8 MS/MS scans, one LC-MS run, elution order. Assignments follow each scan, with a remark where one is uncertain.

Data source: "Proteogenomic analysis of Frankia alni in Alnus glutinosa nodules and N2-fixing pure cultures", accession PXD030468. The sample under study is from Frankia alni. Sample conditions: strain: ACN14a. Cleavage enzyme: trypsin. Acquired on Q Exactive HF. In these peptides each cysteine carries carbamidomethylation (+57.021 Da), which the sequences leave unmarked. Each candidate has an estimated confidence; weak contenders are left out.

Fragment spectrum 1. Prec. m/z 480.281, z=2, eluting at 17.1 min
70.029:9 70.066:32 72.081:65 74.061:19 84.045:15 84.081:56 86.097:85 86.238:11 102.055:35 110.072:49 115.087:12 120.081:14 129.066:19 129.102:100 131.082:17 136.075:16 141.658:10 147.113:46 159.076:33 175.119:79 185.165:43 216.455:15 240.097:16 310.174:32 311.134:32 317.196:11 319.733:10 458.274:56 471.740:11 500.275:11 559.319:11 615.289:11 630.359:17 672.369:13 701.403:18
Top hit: unidentified

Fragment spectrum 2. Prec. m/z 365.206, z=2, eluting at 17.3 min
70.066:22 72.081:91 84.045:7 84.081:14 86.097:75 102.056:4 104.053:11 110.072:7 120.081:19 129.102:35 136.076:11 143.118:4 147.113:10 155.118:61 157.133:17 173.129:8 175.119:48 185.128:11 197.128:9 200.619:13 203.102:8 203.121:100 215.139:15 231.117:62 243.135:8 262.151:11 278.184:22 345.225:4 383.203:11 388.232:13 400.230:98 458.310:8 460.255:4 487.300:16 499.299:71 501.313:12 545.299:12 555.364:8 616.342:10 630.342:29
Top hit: none found

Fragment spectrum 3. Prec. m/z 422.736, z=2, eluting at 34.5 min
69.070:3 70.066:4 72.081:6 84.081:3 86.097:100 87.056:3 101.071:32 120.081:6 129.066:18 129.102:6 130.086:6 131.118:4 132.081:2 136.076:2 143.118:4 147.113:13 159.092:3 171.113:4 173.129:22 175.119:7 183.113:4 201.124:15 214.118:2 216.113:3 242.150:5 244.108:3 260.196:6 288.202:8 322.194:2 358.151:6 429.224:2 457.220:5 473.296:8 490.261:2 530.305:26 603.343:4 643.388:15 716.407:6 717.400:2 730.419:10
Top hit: GAGWNVIK (35%); else something else (65%)
Fragment annotation:
* 72.081 = imm. V
* 84.081 = imm. K-NH3
* 86.097 = imm. L/I
* 87.056 = imm. N
* 101.071 = a2
* 129.066 = b2
* 129.102 = y1-H2O
* 130.086 = y1-NH3
* 147.113 = y1
* 159.092 = imm. W
* 214.118 = int(NV)
* 216.113 = int(GW-CO)
* 244.108 = int(GW)
* 260.196 = y2
* 358.151 = int(GWN)
* 457.220 = int(GWNV)
* 716.407 = y6

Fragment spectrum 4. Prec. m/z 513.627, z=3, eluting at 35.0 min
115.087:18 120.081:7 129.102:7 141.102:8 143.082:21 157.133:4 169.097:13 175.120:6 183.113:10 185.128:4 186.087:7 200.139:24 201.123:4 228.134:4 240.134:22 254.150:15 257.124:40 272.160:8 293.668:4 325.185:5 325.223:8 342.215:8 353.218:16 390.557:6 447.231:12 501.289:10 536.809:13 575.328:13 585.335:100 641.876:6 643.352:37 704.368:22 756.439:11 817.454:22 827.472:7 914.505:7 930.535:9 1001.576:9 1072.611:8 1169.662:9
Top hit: no peptide assigned

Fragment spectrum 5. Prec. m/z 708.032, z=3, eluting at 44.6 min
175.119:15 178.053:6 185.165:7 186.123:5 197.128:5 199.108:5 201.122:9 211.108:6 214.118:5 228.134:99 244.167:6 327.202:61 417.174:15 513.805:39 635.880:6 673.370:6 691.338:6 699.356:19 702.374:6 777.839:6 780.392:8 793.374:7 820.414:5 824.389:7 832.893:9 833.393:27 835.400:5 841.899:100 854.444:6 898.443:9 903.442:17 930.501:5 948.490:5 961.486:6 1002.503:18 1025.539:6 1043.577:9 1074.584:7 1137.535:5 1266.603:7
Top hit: LNVIPGFDTYVGNHREYK (90%)
Monoisotopic mass: 2121.0643 Da; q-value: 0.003; Protein match: Nitrogenase molybdenum-iron protein beta chain (nifK, Q0RAV6); Residues: 233-250; Organism: Frankia alni; Order not fixed by the main ion series: L1-N2, G6-Y10, G12-K18
Fragment annotation:
* 186.123 = int(NV-CO)
* 211.108 = b2-NH3
* 214.118 = int(NV)
* 228.134 = b2
* 327.202 = b3
* 417.174 = int(PGFD)
* 793.374 = y13++
* 832.893 = y14-H2O++
* 833.393 = y14-NH3++
* 841.899 = y14++
* 898.443 = y15++
* 903.442 = y7
* 1002.503 = y8

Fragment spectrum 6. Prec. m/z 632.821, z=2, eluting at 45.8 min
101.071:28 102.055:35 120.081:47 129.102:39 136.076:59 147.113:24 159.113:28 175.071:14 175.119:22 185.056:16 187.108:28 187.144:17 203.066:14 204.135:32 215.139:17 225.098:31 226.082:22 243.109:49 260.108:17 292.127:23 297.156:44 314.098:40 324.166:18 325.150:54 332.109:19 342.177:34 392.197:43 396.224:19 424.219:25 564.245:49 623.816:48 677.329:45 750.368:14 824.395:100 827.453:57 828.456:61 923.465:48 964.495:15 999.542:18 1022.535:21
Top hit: no confident match

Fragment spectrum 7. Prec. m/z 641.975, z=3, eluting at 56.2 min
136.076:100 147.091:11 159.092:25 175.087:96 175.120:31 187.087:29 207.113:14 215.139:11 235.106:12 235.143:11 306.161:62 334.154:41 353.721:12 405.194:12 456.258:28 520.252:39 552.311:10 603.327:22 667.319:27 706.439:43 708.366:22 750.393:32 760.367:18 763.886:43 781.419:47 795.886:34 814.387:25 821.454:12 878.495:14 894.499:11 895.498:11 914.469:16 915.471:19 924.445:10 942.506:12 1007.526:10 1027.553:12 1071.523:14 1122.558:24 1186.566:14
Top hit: none found

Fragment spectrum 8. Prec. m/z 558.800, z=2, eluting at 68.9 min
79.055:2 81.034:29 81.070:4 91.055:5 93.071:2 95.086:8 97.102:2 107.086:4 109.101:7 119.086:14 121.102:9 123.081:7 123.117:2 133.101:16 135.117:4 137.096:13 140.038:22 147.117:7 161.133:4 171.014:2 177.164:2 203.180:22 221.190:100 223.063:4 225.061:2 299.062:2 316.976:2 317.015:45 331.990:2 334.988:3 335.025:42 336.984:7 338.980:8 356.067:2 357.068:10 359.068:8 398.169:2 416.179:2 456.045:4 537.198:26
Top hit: unknown